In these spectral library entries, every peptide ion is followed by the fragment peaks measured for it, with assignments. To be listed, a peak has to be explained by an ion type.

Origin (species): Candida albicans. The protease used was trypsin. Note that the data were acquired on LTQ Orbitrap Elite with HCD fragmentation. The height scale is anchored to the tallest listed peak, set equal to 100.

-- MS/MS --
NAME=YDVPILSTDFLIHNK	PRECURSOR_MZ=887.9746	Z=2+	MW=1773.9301
110.072,36 H immonium
120.082,28 F immonium
129.103,32 y1-H2O
136.077,63 Y immonium
147.114,17 y1
173.130,10 int(LS-CO)
183.150,100 int(PI-CO)
197.130,13 int(VP)
201.124,11 int(LS)
211.146,72 int(PI)
251.105,23 a2
252.111,17 int(HN)
261.157,26 y2
279.099,77 b2
324.230,22 int(PIL)
378.169,14 b3
381.191,9 y3-NH3
398.217,57 y3
475.220,11 b4
511.305,20 y4
699.398,25 y12 2+
987.531,11 y8
1074.560,42 y9
1187.651,40 y10
1397.789,28 y12
Reliability: almost certain, 99%

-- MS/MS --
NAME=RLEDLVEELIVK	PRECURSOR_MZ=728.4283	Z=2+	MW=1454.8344
102.056,41 E immonium
129.103,55 y1-H2O
130.087,45 y1-NH3
147.114,86 y1
246.183,62 y2
428.235,19 b7 2+
492.757,22 b8 2+
514.266,29 b4
855.463,31 b7
984.504,100 b8
1097.591,81 b9
1182.684,22 a10
1210.674,44 b10
Reliability: almost certain, 99%

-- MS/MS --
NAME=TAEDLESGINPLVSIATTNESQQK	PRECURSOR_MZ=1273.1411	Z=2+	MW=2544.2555
129.103,12 y1-H2O
145.098,10 a2
173.093,18 b2
201.124,15 int(SI)
258.146,11 y2-NH3
275.173,9 y2
302.136,11 b3
316.116,10 int(AED)
358.165,11 int(EDL)
417.165,19 b4
490.266,22 y4
502.253,15 a5
512.240,14 b5-H2O
530.248,19 b5
619.306,11 y5
641.280,9 b6-H2O
659.290,15 b6
733.349,22 y6
785.333,16 b8-H2O
803.349,25 b8
834.399,24 y7
916.441,15 b9
935.448,40 y8
1006.488,55 y9
1030.465,12 b10
1119.577,19 y10
1206.605,100 y11
1305.666,30 y12
1515.809,67 y14
1629.851,40 y15
1799.927,11 y17
1886.997,15 y18
Reliability: almost certain, 99%

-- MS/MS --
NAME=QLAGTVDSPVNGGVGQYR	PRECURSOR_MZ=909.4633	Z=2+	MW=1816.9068
101.072,27 a1
136.077,32 Y immonium
175.120,40 y1
197.130,37 int(PV)
214.156,83 a2
242.152,51 b2
313.188,36 b3
454.234,25 b5-NH3
523.265,32 y4
736.379,33 y7
850.422,38 y8
900.454,44 parent-H2O 2+
1046.544,100 y10
1133.577,86 y11
1248.606,86 y12
1347.669,34 y13
1448.730,22 y14
1505.745,35 y15
1576.779,40 y16
Reliability: almost certain, 99%